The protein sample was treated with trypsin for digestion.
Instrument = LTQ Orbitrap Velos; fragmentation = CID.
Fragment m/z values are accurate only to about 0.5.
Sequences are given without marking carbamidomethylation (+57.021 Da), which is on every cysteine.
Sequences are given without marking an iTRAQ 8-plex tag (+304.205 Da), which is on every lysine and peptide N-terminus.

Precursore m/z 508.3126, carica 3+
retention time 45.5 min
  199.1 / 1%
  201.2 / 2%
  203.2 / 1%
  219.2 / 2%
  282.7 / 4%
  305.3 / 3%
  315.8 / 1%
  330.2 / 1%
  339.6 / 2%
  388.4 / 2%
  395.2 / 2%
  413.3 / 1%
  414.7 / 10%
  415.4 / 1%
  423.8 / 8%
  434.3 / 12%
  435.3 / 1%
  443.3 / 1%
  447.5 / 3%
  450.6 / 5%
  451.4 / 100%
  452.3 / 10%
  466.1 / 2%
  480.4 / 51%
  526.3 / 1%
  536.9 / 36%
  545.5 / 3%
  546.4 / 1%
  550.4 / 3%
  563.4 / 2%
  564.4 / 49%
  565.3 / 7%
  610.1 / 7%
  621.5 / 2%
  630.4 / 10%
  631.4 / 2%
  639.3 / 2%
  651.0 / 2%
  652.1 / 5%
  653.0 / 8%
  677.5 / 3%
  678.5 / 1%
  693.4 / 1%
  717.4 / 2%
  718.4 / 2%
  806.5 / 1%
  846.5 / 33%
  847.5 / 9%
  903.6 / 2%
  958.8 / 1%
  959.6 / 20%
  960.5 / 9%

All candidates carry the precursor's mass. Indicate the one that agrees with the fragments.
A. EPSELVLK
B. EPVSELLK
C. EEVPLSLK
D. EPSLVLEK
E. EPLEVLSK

(B)
The number of matched b and y ions is 7 for A, 13 for B, 10 for C, 4 for D and 4 for E.

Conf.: very strong
Fragment annotation:
- 451.4: y1
- 564.4: y2
- 282.7: y2++
- 677.5: y3
- 806.5: y4
- 447.5: y5++
- 545.5: y7++
- 434.3: b1
- 630.4: b3
- 717.4: b4
- 846.5: b5
- 423.8: b5++
- 959.6: b6
- 480.4: b6++
- 536.9: b7++
- 414.7: b5-H2O++
- 435.3: b1 isotope
- 452.3: y1 isotope
- 565.3: y2 isotope
- 631.4: b3 isotope
- 678.5: y3 isotope
- 847.5: b5 isotope
- 960.5: b6 isotope